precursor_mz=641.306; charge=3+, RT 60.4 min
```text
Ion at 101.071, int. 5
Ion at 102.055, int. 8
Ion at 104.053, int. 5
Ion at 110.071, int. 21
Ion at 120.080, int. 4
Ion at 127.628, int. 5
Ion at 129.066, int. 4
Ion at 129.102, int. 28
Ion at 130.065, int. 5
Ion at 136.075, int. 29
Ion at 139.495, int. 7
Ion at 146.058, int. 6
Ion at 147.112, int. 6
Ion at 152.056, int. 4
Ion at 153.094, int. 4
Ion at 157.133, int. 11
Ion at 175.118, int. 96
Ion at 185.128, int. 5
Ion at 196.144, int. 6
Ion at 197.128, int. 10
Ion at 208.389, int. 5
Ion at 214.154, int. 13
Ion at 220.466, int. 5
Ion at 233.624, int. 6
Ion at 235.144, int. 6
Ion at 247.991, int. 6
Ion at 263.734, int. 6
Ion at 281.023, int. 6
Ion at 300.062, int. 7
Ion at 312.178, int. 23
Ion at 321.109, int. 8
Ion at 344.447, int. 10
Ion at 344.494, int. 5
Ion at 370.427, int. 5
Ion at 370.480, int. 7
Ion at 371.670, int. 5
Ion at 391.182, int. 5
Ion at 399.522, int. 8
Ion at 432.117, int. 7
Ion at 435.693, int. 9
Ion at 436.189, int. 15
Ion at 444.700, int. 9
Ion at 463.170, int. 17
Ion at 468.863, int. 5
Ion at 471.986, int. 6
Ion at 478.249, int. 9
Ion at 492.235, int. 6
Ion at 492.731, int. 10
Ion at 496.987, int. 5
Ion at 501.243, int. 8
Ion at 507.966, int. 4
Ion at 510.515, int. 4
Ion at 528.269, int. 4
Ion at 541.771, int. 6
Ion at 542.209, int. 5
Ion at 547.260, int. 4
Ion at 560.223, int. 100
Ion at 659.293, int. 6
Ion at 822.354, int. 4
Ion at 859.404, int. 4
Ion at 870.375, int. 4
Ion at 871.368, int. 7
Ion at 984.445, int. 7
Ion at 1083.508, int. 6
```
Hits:
1) QLAHDGHELVYVPC[Trioxidation]HR (probable)
PTMs: trioxidation on C14
Intensity explained: 66%
Cleavages seen: 8 of 15
Peak identities:
```text
Ion at 101.071, int. 5 a1
Ion at 102.055, int. 8 imm(E)
Ion at 104.053, int. 5 unassigned
Ion at 110.071, int. 21 imm(H)
Ion at 120.080, int. 4 unassigned
Ion at 127.628, int. 5 unassigned
Ion at 129.066, int. 4 unassigned
Ion at 129.102, int. 28 unassigned
Ion at 130.065, int. 5 unassigned
Ion at 136.075, int. 29 imm(Y)
Ion at 139.495, int. 7 unassigned
Ion at 146.058, int. 6 unassigned
Ion at 147.112, int. 6 unassigned
Ion at 152.056, int. 4 unassigned
Ion at 153.094, int. 4 unassigned
Ion at 157.133, int. 11 int(LA-CO)
Ion at 175.118, int. 96 y1
Ion at 185.128, int. 5 int(LA)
Ion at 196.144, int. 6 unassigned
Ion at 197.128, int. 10 int(VP)
Ion at 208.389, int. 5 unassigned
Ion at 214.154, int. 13 a2
Ion at 220.466, int. 5 unassigned
Ion at 233.624, int. 6 unassigned
Ion at 235.144, int. 6 unassigned
Ion at 247.991, int. 6 unassigned
Ion at 263.734, int. 6 unassigned
Ion at 281.023, int. 6 unassigned
Ion at 300.062, int. 7 unassigned
Ion at 312.178, int. 23 y2
Ion at 321.109, int. 8 unassigned
Ion at 344.447, int. 10 unassigned
Ion at 344.494, int. 5 unassigned
Ion at 370.427, int. 5 unassigned
Ion at 370.480, int. 7 unassigned
Ion at 371.670, int. 5 b7-NH3 2+
Ion at 391.182, int. 5 unassigned
Ion at 399.522, int. 8 unassigned
Ion at 432.117, int. 7 unassigned
Ion at 435.693, int. 9 b8-H2O 2+
Ion at 436.189, int. 15 b8-NH3 2+
Ion at 444.700, int. 9 b8 2+
Ion at 463.170, int. 17 y3
Ion at 468.863, int. 5 unassigned
Ion at 471.986, int. 6 unassigned
Ion at 478.249, int. 9 unassigned
Ion at 492.235, int. 6 b9-H2O 2+
Ion at 492.731, int. 10 b9-NH3 2+
Ion at 496.987, int. 5 unassigned
Ion at 501.243, int. 8 b9 2+
Ion at 507.966, int. 4 unassigned
Ion at 510.515, int. 4 unassigned
Ion at 528.269, int. 4 unassigned
Ion at 541.771, int. 6 b10-H2O 2+
Ion at 542.209, int. 5 y4-H2O
Ion at 547.260, int. 4 b5-H2O
Ion at 560.223, int. 100 y4
Ion at 659.293, int. 6 y5
Ion at 822.354, int. 4 y6
Ion at 859.404, int. 4 unassigned
Ion at 870.375, int. 4 b8-H2O
Ion at 871.368, int. 7 b8-NH3
Ion at 984.445, int. 7 b9-NH3
Ion at 1083.508, int. 6 unassigned
```

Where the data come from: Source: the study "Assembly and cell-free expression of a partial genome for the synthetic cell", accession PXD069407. PURE reactions (37 °C, 16 h) digested overnight with trypsin in ammonium bicarbonate; nano-LC C18 (50 cm, 105 min gradient) on Q Exactive Plus, data-dependent top-10 HCD. The enzyme used for digestion was trypsin.